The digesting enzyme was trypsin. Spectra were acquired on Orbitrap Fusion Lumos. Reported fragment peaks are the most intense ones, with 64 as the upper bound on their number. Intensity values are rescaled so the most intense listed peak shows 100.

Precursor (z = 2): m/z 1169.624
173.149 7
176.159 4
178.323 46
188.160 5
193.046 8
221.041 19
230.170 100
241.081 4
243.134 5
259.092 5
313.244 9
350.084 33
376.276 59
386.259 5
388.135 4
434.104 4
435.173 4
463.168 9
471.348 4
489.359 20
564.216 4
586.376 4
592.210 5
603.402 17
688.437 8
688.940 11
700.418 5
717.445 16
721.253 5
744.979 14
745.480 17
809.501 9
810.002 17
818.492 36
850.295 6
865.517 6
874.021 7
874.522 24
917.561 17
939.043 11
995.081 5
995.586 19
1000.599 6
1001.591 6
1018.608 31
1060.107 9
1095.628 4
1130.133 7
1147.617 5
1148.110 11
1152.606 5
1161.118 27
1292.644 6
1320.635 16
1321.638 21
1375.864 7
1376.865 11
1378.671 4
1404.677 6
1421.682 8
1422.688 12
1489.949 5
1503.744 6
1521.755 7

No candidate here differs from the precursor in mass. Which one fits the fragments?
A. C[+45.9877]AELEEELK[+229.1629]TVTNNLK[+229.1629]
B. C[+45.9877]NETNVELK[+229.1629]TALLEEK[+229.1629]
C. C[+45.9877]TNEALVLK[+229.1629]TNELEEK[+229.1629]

A; C[+45.9877]AELEEELK[+229.1629]TVTNNLK[+229.1629]. Matching the b and y ions to the spectrum gives 21 for A, 1 for B and 1 for C.

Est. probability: 99%
Fragment matches: y1 (376.28), y2 (489.36), y3 (603.40), y4 (717.45), y5 (818.49), y6 (917.56), y7 (1018.61), y8 (1375.86), y8²⁺ (688.44), y9²⁺ (744.98), y10²⁺ (809.50), y11²⁺ (874.02), y13²⁺ (995.08), b2 (221.04), b3 (350.08), b4 (463.17), b5 (592.21), b6 (721.25), b7 (850.30), b9 (1320.64), b10 (1421.68), y2-H2O (471.35), y3-NH3 (586.38), y4-NH3 (700.42), y7-H2O (1000.60), y7-NH3 (1001.59), a2 (193.05), a4 (435.17), a5 (564.22), a9 (1292.64), parent-NH3²⁺ (1161.12), EE-H2O internal (241.08), EL internal (243.13), EE internal (259.09), EEE internal (388.14), whole tag (230.17), y8²⁺ 13C (688.94), y9²⁺ 13C (745.48), y10²⁺ 13C (810.00), b9 13C (1321.64), y8 13C (1376.87), b10 13C (1422.69)